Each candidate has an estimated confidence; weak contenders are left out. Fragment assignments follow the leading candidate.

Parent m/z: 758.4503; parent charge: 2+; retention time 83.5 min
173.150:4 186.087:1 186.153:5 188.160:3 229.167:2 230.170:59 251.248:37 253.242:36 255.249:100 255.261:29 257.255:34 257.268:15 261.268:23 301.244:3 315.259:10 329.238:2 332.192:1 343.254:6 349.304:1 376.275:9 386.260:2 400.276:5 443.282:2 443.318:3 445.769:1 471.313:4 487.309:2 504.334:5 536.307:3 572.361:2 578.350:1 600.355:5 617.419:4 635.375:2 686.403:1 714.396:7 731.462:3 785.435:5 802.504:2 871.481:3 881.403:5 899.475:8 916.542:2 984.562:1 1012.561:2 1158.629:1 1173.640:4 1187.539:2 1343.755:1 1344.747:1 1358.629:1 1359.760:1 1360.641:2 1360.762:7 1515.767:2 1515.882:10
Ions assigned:
- 230.17: intact tag
- 315.26: a1
- 343.25: b1
- 376.28: y1
- 400.28: b2
- 443.32: a3
- 471.31: b3
- 487.31: y2-NH3
- 504.33: y2
- 572.36: a4
- 600.36: b4
- 617.42: y3
- 686.40: a5
- 714.40: b5
- 731.46: y4
- 785.44: b6
- 802.50: y5
- 871.48: a7
- 899.48: b7
- 916.54: y6
- 984.56: a8
- 1012.56: b8
- 1173.64: y9
- 1515.88: precursor
Best candidate: [+229.1629]-IGAENANLQK[+229.1629]
ID confidence: firm, 99%
Competing matches: none close
Chemical formula: C60[13C]8H116N16[15N]2O20; Calculated monoisotopic mass: 1514.8822 Da; Bond coverage: 9 of 9; Source protein: Carbonic anhydrase (A0A3Q2G2H2); Species: Cyprinodon variegatus; Neutral mass: 1514.886 Da
Further peaks fit a co-eluting peptide: [+229.1629]-VGGYC[+57.0215]DVC[+57.0215]K[+229.1629]/2 at m/z 758.39, with b2 386.26, b3 443.28, y2 536.31, y3 635.38, b6 881.40, y8 1187.54

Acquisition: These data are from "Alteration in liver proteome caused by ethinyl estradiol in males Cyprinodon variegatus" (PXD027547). The sample was taken from Cyprinodon variegatus. Sample details: run type: fraction series; material: liver; sex: male; TMT mix: 5 ethinyl estradiol 100 ng/L pools and 5 solvent control (DMSO) pools; time: 7 days exposure. The sample was digested using trypsin. The mass spectrometer used for acquisition was LTQ Orbitrap Elite.